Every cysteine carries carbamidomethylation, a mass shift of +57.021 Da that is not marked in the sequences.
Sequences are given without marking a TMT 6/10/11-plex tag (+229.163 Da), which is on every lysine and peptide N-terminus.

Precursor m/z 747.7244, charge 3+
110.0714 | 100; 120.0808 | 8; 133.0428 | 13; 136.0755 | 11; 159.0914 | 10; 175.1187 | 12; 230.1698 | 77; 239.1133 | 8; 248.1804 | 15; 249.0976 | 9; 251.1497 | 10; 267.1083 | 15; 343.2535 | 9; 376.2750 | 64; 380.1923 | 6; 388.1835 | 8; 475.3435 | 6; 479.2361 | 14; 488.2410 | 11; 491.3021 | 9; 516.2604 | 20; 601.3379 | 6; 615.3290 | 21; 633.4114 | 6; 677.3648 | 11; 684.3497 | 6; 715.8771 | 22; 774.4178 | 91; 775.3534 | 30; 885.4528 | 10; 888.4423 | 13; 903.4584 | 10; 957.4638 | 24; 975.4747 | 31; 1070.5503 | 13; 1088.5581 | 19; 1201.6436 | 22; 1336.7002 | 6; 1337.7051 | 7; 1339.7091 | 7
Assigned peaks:
y1: 376.2750
y2: 491.3021
y4: 677.3648
y5: 774.4178
y6: 903.4584
b3: 516.2604
b4: 615.3290
b5: 775.3534
b6: 888.4423
b7: 975.4747
b8: 1088.5581
b9: 1201.6436
y6-H2O: 885.4528
y10-NH3: 1336.7002
b7-H2O: 957.4638
b8-H2O: 1070.5503
internal HE-CO: 239.1133
internal HE-H2O: 249.0976
internal LH: 251.1497
internal HE: 267.1083
internal LHE: 380.1923
immonium H: 110.0714
immonium C(cam): 133.0428
intact tag: 230.1698
y10-NH3 M+1: 1337.7051
Peptide matches:
* NGDVCISILHEPGEDK [secure, 99%]
Modified residues: only the fixed ones
Molecular formula: C90[13C]8H159N23[15N]2O32S
Calculated mass: 2240.1513 Da
Explained intensity: 81%
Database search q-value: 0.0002
Source protein: Ubiquitin-conjugating enzyme E2 G1 (Ube2g1, P62254)
Protein positions: 86-101
Species: Mus musculus
Measured neutral mass: 2240.151 Da

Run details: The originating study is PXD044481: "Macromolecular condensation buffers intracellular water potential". Organism(s): Mus musculus. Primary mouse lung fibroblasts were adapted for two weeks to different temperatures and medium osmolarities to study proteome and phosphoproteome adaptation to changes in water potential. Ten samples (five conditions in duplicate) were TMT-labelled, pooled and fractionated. The sample: material: primary lung fibroblasts; tmt channels: control, hypoosmotic, hyperosmotic, low temperature, high temperature (duplicates) mixed in one run. The proteins underwent trypsin digestion. Spectra were recorded on Q Exactive using HCD fragmentation.